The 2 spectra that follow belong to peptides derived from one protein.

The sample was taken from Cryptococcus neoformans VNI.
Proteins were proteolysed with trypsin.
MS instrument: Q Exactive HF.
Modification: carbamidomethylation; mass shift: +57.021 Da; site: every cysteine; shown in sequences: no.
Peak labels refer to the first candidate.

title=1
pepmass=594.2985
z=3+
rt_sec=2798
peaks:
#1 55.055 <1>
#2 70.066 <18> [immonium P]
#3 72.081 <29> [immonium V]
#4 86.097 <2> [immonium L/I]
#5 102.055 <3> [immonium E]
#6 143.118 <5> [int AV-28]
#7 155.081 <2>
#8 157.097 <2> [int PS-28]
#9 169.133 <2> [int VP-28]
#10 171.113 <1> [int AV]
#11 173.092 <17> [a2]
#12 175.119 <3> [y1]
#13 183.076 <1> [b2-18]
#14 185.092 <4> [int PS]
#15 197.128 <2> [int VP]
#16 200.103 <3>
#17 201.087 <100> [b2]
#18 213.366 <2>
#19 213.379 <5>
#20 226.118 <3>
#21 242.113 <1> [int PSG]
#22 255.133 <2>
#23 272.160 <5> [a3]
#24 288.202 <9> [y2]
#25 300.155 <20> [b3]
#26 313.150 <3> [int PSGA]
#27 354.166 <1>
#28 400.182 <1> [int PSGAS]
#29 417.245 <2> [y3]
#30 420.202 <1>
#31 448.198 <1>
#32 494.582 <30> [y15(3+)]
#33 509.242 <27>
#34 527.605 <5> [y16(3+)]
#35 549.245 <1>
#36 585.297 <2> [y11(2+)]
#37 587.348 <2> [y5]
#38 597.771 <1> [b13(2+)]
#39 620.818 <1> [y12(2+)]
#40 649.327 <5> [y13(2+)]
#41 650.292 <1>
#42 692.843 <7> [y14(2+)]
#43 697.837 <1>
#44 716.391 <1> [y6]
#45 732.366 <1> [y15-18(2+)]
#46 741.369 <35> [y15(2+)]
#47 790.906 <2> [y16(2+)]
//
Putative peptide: AEVPSGASTGAHEAVELR (prob. 0.99)

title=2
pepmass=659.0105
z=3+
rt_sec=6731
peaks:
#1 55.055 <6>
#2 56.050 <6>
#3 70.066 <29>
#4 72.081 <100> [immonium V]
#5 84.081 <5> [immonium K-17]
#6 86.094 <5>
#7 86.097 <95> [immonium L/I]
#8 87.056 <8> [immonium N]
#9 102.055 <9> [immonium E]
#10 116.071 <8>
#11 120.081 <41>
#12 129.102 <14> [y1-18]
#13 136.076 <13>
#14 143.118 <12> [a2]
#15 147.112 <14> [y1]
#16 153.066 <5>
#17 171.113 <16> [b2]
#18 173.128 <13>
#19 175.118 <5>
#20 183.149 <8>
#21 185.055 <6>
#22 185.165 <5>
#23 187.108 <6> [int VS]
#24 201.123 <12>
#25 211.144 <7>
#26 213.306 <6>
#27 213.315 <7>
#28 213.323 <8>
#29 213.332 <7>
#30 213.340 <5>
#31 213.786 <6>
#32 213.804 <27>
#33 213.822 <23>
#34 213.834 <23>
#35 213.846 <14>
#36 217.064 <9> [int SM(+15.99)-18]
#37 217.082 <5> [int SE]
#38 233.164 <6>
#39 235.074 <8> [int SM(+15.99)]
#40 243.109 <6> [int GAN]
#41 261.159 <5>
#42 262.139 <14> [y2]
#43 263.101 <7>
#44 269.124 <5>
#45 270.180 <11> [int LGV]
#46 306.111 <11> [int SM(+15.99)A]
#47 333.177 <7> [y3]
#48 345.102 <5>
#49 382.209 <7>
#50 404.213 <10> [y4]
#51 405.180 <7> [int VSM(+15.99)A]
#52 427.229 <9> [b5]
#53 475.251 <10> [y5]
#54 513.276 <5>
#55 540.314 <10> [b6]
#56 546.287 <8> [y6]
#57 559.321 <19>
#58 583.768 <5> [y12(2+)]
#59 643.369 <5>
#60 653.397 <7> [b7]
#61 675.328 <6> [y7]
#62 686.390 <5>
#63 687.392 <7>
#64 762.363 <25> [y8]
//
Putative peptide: LGANAILGVSM(+15.99)AVSEAAAADK (prob. 0.99)

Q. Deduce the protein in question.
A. phosphopyruvate hydratase (CNAG_03072, J9VGV0).

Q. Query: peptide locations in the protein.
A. AEVPSGASTGAHEAVELR (34-51), LGANAILGVSMAVSEAAAADK (106-126).

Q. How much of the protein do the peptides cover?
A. Coverage 9% (39/444 residues).